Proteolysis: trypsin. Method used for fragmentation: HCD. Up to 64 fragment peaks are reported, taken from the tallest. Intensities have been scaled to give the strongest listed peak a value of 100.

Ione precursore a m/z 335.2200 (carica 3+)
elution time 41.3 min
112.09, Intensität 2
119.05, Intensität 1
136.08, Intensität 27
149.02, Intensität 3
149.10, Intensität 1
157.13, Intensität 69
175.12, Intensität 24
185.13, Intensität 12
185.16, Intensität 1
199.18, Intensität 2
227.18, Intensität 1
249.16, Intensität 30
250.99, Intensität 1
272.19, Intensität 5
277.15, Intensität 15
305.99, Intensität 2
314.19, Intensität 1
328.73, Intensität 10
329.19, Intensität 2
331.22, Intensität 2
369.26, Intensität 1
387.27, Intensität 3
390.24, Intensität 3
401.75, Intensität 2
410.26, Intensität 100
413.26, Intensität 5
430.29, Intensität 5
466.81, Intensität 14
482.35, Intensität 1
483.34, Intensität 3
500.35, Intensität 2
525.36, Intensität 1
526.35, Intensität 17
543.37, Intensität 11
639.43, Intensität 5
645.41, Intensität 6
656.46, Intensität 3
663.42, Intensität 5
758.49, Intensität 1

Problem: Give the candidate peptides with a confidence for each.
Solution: ALYLLVRR, 99%

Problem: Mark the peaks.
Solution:
112.09	immonium R-NH3
136.08	immonium Y
157.13	a2
175.12	y1
185.13	b2
199.18	int(LL-CO)
227.18	int(LL)
249.16	int(LY-CO)
272.19	y4 2+
277.15	int(LY)
314.19	y2-NH3
328.73	y5 2+
331.22	y2
369.26	int(LVR)
390.24	int(LYL)
401.75	y6-NH3 2+
410.26	y6 2+
413.26	y3-NH3
430.29	y3
466.81	y7 2+
482.35	int(LLVR)
525.36	y4-H2O
526.35	y4-NH3
543.37	y4
639.43	y5-NH3
656.46	y5

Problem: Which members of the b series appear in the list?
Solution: b2.

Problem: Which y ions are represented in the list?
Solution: y1, y2, y3, y4, y5, y6 and y7.

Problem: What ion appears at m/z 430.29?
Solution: mz=430.29; ion=y3; description=the last 3 residues (VRR), charge 1+